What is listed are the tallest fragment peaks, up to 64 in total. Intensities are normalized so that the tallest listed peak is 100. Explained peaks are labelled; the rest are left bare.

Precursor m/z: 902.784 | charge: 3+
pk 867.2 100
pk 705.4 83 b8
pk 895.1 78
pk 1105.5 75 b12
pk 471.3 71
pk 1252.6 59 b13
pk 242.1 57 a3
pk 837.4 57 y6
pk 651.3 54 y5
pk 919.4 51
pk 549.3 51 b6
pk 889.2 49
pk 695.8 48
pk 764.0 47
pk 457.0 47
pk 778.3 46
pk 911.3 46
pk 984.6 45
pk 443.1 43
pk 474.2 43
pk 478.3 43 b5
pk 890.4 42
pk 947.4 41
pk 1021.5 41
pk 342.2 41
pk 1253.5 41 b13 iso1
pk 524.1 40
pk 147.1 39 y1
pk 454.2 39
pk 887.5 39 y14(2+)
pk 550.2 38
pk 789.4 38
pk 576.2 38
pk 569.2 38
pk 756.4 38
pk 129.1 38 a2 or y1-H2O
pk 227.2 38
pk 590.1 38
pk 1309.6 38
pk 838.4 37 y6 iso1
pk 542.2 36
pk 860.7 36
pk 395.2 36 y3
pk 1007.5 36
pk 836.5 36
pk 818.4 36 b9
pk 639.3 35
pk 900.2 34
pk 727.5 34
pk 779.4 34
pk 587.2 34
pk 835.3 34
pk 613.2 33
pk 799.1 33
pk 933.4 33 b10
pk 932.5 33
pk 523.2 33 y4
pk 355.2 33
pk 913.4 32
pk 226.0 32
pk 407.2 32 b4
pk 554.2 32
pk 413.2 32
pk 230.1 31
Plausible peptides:
* GVIHAAGVLDDGFIQQM(ox)TWQQFTK: confident
Modifications: oxidation on M17
Molecular formula: C122H184N32O36S
Monoisotopic mass: 2705.3272 Da
Share of listed intensity explained: 31%
Bonds covered: 13 of 23
Precursor neutral mass: 2705.330 Da
Order taken from the database: G1-H4, G7-V8, D11-G12, I14-T18, F22-T23

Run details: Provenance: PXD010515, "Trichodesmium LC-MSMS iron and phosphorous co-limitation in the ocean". Organism(s): Trichodesmium erythraeum IMS101. Trichodesmium erythraeum IMS101 was grown under replete, iron-limited, phosphorus-limited and Fe/P co-limited conditions. Cell lines had been selected under 380 or 750 ppm CO2 for about 7 years. The study compares label-free proteomes across nutrient and CO2 treatments with three biological replicates each. Sample conditions: strain: IMS101. Digest: trypsin. Instrument | Orbitrap Fusion. Low-resolution MS/MS; allow 0.5 m/z on fragment masses.